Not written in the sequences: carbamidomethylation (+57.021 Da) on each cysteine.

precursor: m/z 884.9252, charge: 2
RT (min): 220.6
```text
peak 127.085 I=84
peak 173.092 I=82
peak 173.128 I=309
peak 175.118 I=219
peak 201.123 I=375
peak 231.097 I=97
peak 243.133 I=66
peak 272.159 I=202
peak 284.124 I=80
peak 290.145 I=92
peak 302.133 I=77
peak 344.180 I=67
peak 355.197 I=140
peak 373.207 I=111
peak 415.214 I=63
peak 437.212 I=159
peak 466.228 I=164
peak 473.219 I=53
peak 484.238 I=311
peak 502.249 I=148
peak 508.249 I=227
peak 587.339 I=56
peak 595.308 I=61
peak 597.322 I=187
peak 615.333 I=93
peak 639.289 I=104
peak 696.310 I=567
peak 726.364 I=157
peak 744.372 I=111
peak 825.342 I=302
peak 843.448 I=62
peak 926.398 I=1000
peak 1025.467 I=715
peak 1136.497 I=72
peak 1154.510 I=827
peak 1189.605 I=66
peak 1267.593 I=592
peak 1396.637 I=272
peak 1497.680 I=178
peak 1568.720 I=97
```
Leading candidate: SLATELEVTEGMAFDR [99%]
Mods: none | Elemental formula: C75H121N19O28S | Precursor error: +0.5 ppm | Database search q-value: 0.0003 | Measured neutral mass: 1767.836 Da
Fragment matches:
- y1, 175.118
- y2, 290.145
- y3, 437.212
- y4, 508.249
- y5, 639.289
- y6, 696.310
- y8, 926.398
- y9, 1025.467
- y10, 1154.510
- y11, 1267.593
- y12, 1396.637
- y13, 1497.680
- y14, 1568.720
- b2, 201.123
- b3, 272.159
- b4, 373.207
- b5, 502.249
- b6, 615.333
- b7, 744.372
- b8, 843.448
- y10-H2O, 1136.497
- b4-H2O, 355.197
- b5-H2O, 484.238
- b6-H2O, 597.322
- b7-H2O, 726.364
- a2, 173.128
- a6, 587.339
- internal AT, 173.092
- internal TE, 231.097
- internal EL, 243.133
- internal ATE-H2O, 284.124
- internal ATE, 302.133
- internal TEL, 344.180
- internal LATE, 415.214
- internal TELE, 473.219

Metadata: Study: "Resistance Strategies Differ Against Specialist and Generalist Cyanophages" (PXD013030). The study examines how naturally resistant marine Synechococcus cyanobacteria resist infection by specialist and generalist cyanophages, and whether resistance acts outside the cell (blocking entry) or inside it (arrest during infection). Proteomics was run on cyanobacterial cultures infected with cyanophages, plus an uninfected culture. Sample conditions: organism: Synechococcus; treatment: cyanophage infection. The digesting enzyme was trypsin. Fragment spectra were generated by HCD and measured on Q Exactive.